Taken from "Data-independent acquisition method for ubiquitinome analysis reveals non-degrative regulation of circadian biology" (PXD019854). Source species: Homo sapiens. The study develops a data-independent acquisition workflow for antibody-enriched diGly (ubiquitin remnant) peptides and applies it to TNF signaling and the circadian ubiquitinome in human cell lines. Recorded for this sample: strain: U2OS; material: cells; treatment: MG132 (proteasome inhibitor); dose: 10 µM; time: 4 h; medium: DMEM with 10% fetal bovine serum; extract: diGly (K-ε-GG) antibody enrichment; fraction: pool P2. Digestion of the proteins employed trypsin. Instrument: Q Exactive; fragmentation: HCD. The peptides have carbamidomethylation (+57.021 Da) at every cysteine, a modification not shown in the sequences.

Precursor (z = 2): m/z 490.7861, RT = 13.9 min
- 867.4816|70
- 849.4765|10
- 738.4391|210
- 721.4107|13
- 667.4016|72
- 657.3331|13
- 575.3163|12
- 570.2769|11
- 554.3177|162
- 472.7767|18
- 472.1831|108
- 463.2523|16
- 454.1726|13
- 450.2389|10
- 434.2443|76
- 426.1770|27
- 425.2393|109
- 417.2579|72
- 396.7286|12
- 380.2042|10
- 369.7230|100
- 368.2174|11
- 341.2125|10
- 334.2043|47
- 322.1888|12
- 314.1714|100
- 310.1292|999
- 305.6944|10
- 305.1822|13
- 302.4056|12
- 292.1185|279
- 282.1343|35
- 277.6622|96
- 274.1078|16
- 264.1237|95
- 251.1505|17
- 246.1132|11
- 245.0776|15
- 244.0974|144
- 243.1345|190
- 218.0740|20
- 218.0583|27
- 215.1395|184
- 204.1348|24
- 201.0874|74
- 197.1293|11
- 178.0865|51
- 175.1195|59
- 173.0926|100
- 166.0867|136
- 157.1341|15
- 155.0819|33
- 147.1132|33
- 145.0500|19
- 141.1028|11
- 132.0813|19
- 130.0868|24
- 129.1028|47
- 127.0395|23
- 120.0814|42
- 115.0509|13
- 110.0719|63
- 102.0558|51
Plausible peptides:
1. IEALHK[GG]R (secure)
Modifications: a diglycine remnant of ubiquitin on K6
Calculated mass: 979.5563 Da
Intensity explained: 37%
Measured neutral mass: 979.558 Da
Labelled peaks:
175.1195	y1
417.2579	y2
554.3177	y3
667.4016	y4
334.2043	y4^2+
738.4391	y5
369.7230	y5^2+
867.4816	y6
434.2443	y6^2+
243.1345	b2
314.1714	b3
721.4107	y5-17
849.4765	y6-18
425.2393	y6-18^2+
215.1395	a2
322.1888	int ALH
102.0558	immonium E
110.0719	immonium H